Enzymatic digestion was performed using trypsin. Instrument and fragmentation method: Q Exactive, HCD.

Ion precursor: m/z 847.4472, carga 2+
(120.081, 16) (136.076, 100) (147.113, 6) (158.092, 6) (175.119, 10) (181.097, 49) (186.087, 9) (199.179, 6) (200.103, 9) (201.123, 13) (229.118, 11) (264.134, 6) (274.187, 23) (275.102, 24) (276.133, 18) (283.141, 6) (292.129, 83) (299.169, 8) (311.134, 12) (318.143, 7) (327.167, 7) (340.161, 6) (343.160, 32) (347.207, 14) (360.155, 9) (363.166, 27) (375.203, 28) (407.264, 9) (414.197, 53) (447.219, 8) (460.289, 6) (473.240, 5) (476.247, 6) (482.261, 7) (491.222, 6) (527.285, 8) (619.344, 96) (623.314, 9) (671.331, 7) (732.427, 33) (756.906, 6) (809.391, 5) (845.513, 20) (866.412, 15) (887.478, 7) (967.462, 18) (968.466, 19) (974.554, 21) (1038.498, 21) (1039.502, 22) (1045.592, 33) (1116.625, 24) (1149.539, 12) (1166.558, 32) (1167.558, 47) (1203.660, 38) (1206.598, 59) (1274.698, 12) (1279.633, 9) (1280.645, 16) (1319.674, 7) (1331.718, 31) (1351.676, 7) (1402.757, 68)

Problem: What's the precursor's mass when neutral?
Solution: 1692.880 Da. Working: subtract the proton mass 1.00728 from the m/z, then multiply by 2.

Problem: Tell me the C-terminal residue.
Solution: Lysine, K.

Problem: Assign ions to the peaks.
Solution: F immonium at 120.081, Y immonium at 136.076, y1 at 147.113, internal-QA at 200.103, a2 at 264.134, b2-NH3 at 275.102, b2 at 292.129, internal-PDF at 360.155, b3 at 363.166, y3 at 407.264, internal-LPDF at 473.240, b5 at 491.222, y5 at 619.344, y6 at 732.427, y15-H2O²⁺ at 756.906, y7 at 845.513, y8 at 974.554, y9 at 1045.592, y10 at 1116.625, y11 at 1203.660, y12 at 1274.698, y13 at 1331.718, y14 at 1402.757

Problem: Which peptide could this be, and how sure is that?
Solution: {"YQAGASAAEILPDFLK": "99%"}
Looks chimeric with: DLNAIQATGWFSDVR (2+, m/z 846.92): y1 at 175.119, b2 at 229.118, y2 at 274.187, b3 at 343.160, b4 at 414.197, y4 at 476.247, b5 at 527.285, y5 at 623.314, y6 at 809.391, y7 at 866.412, y8 at 967.462, y9 at 1038.498, y10 at 1166.558, y11 at 1279.633